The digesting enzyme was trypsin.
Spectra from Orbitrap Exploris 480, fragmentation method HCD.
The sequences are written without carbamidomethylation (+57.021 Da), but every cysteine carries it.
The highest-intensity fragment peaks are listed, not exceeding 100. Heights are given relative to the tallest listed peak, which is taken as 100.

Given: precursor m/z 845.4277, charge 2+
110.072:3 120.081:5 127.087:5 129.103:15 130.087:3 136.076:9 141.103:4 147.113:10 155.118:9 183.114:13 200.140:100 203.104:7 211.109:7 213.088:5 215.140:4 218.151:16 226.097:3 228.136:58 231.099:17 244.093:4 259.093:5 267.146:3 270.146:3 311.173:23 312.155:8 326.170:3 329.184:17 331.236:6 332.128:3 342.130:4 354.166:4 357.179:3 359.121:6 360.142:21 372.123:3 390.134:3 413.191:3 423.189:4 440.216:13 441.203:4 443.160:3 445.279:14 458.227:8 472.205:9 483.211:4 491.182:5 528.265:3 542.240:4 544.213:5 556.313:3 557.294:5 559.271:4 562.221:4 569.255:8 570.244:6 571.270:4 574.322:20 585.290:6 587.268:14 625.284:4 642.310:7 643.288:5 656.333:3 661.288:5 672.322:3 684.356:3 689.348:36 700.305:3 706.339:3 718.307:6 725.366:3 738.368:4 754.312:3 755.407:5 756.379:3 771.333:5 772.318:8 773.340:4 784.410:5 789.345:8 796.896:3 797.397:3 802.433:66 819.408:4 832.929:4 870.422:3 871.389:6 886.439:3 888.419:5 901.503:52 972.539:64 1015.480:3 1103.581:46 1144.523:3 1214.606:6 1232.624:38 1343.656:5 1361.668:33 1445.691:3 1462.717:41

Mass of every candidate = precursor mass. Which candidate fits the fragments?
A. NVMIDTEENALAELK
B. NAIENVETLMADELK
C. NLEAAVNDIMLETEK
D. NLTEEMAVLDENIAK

D, that is, NLTEEMAVLDENIAK. b and y ions that find a matching peak: 2 for A, 2 for B, 4 for C and 20 for D.

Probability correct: 99%
Annotated peaks:
129.103	y1-H2O
130.087	y1-NH3
147.113	y1
200.140	a2
203.104	int(TE-CO)
211.109	b2-NH3
213.088	int(TE-H2O)
215.140	int(LT)
218.151	y2
228.136	b2
231.099	int(TE)
244.093	int(EN)
259.093	int(EE)
311.173	b3-H2O
312.155	b3-NH3
329.184	b3
331.236	y3
332.128	int(EMA)
342.130	int(TEE-H2O)
357.179	int(ENI)
359.121	int(DEN)
360.142	int(TEE)
372.123	int(EEM-H2O)
390.134	int(EEM)
440.216	b4-H2O
441.203	b4-NH3
445.279	y4
458.227	b4
472.205	int(LDEN)
491.182	int(TEEM)
556.313	y5-H2O
557.294	y5-NH3
559.271	a5
569.255	b5-H2O
570.244	b5-NH3
574.322	y5
587.268	b5
672.322	y6-NH3
689.348	y6
700.305	b6-H2O
718.307	b6
771.333	b7-H2O
772.318	b7-NH3
789.345	b7
802.433	y7
871.389	b8-NH3
888.419	b8
901.503	y8
972.539	y9
1103.581	y10
1214.606	y11-H2O
1232.624	y11
1343.656	y12-H2O
1361.668	y12
1445.691	y13-NH3
1462.717	y13